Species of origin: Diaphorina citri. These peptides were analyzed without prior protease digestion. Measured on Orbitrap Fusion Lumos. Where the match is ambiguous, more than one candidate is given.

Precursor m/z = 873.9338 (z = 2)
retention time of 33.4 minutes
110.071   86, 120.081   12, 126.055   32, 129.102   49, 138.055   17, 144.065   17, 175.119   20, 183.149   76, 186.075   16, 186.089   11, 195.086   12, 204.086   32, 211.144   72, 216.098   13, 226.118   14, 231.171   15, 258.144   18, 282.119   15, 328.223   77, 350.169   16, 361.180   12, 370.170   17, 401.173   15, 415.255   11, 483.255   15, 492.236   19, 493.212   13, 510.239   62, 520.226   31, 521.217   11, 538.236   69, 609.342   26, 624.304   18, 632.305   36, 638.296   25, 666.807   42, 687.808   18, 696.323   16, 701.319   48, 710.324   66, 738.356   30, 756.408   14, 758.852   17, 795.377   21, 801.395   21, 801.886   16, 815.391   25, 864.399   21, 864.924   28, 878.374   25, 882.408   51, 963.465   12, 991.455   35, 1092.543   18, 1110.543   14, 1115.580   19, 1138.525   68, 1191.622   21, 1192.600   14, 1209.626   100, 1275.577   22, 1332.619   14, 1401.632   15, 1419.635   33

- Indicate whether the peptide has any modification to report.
  None to report.

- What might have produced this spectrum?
  1) GQNTHPNEIFHGSPIV (confidence 0.99)

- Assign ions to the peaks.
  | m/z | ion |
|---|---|
| 110.071 | imm. H |
| 120.081 | imm. F |
| 183.149 | internal-PI-CO |
| 186.089 | b2 |
| 195.086 | internal-HG |
| 211.144 | internal-PI |
| 216.098 | internal-NT |
| 231.171 | y2 |
| 282.119 | b3-H2O |
| 328.223 | y3 |
| 401.173 | b4 |
| 415.255 | y4 |
| 510.239 | a5 |
| 520.226 | b5-H2O |
| 521.217 | b5-NH3 |
| 538.236 | b5 |
| 609.342 | y6 |
| 638.296 | b11^2+ |
| 666.807 | b12^2+ |
| 701.319 | b13-H2O^2+ |
| 710.324 | b13^2+ |
| 738.356 | internal-PNEIFH |
| 756.408 | y7 |
| 758.852 | b14^2+ |
| 815.391 | b15^2+ |
| 864.924 | parent-H2O^2+ |
| 878.374 | b8 |
| 963.465 | a9 |
| 991.455 | b9 |
| 1138.525 | b10 |
| 1191.622 | y11-H2O |
| 1192.600 | y11-NH3 |
| 1209.626 | y11 |
| 1275.577 | b11 |
| 1332.619 | b12 |
| 1401.632 | b13-H2O |
| 1419.635 | b13 |

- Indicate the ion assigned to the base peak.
  The m/z 1209.626 peak is y11, meaning the last 11 residues (PNEIFHGSPIV), charge 1+.

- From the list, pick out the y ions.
  y2, y3, y4, y6, y7 and y11.